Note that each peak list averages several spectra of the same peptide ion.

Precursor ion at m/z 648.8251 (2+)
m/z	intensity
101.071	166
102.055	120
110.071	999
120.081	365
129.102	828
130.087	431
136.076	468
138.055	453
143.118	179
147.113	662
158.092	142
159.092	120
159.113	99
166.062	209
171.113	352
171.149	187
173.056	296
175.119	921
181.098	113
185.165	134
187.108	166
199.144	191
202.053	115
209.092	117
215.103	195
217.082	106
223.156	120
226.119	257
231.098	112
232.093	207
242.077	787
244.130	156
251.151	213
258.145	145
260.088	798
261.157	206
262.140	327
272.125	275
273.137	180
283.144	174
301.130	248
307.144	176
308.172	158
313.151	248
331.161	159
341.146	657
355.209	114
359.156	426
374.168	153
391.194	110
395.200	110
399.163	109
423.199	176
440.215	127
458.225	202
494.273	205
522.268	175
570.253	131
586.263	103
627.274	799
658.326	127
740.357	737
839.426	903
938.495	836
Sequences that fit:
#1 DGSVVVLGYTD(ox)R (prob. 99%)
Modifications: oxidation on D11
Formula: C55H89N15O21
Monoisotopic mass: 1295.6357 Da
Bond coverage: 8 of 11
Organism: Escherichia coli
Order not shown by the fragments: D1-G2, Y9-D11
Peak labels: 136.08 = Y immonium; 143.12 = internal-LG-28; 158.09 = y1-17; 159.11 = internal-SV-28; 171.11 = internal-LG; 171.15 = internal-VV-28; 173.06 = b2; 175.12 = y1; 187.11 = internal-SV; 199.14 = internal-VV; 226.12 = internal-GSV-18; 232.09 = a3; 242.08 = b3-18; 244.13 = internal-GSV; 260.09 = b3; 331.16 = a4; 341.15 = b4-18; 359.16 = b4; 440.22 = b5-18; 458.23 = b5; 570.25 = y4; 627.27 = y5; 740.36 = y6; 839.43 = y7; 938.50 = y8

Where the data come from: Sample species: Escherichia coli. Fragmentation = HCD.